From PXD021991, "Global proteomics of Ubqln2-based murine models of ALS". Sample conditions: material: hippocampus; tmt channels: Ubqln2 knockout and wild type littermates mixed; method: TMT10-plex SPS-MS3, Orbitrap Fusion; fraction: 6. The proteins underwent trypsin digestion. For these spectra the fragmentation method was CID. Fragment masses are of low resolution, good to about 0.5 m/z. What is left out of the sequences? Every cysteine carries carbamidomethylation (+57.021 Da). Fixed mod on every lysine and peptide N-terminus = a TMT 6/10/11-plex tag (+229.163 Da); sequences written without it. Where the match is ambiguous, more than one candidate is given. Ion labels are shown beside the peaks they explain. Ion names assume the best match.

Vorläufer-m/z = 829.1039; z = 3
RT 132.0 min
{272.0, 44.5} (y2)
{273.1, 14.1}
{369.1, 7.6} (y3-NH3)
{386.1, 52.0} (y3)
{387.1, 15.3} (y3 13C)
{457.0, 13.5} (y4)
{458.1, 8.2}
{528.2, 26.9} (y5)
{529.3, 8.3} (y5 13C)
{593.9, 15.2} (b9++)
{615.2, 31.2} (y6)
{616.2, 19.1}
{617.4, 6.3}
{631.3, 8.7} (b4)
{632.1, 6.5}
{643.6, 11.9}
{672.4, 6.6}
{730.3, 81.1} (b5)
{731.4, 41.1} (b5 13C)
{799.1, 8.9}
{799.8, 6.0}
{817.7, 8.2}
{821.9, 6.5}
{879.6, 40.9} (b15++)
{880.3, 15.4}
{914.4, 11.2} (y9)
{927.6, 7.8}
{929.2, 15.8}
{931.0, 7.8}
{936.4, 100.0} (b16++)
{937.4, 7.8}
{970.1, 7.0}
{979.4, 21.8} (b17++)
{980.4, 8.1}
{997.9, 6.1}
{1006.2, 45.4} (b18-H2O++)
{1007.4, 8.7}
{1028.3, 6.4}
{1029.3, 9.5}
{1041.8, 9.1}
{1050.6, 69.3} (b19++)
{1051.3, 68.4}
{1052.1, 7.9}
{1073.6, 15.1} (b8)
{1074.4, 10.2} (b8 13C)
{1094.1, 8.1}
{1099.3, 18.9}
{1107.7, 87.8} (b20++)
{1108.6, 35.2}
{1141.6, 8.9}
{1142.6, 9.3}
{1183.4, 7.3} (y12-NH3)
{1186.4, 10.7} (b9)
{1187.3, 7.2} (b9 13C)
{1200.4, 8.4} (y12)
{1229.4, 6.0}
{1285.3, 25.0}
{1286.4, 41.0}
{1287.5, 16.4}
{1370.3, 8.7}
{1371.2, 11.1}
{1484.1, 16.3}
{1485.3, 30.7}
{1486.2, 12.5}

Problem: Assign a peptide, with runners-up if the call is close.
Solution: NASEVPM(+15.99)VLVGTQDAISAANPR 99%

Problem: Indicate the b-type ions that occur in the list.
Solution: b4, b5, b8, b9, b15, b16, b17, b19 and b20.

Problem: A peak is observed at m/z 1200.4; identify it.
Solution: Ion y12 is the peak at m/z 1200.4: the last 12 residues (GTQDAISAANPR), charge 1+.

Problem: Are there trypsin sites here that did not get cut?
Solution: It has none.